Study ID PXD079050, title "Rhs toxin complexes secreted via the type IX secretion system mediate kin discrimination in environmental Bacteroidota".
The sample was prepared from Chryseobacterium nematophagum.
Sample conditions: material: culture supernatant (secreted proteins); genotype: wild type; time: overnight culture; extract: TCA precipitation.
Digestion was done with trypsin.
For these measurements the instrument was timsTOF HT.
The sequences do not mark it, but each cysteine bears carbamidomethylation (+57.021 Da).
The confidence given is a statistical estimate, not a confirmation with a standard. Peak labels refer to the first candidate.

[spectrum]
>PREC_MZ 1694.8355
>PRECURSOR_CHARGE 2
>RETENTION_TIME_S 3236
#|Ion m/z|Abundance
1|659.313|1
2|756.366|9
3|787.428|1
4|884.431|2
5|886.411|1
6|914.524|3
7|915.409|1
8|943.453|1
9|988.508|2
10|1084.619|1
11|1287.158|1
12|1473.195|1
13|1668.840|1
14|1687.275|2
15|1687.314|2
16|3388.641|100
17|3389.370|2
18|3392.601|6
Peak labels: 3388.641 precursor; 756.366 y6; 914.524 b9; 884.431 y7; 659.313 y5
Rank 1: LTTIDGTLVSVGNTNSPNFNMTNLQPGTYYR
Confidence: 60%
Precursor neutral mass: 3387.656 Da